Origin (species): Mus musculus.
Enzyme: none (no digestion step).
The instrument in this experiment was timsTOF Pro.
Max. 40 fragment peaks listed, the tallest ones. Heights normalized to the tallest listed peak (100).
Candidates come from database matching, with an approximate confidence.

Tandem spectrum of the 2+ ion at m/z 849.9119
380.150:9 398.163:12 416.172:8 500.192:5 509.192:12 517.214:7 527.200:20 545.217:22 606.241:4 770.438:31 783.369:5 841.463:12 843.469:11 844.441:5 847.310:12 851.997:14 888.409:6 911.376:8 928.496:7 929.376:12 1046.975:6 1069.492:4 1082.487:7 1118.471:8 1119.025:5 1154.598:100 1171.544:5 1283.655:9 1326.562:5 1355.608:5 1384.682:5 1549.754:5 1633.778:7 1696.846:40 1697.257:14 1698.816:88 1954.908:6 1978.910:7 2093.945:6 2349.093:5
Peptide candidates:
1) EGQTEPESAPENGILK [0.90]
Formula: C71H115N19O29
From protein: cAMP-regulated phosphoprotein 21 (Arpp21, Q9DCB4)
Residues: 14-29
Assigned peaks:
m/z 1154.60: y11
m/z 1698.82: precursor
m/z 770.44: y7
m/z 545.22: b5
m/z 527.20: b5-H2O
m/z 841.46: y8
m/z 398.16: b4-H2O
m/z 929.38: b9
m/z 1283.66: y12
m/z 911.38: b9-H2O
m/z 416.17: b4
m/z 928.50: y9
m/z 1384.68: y13
m/z 1326.56: b13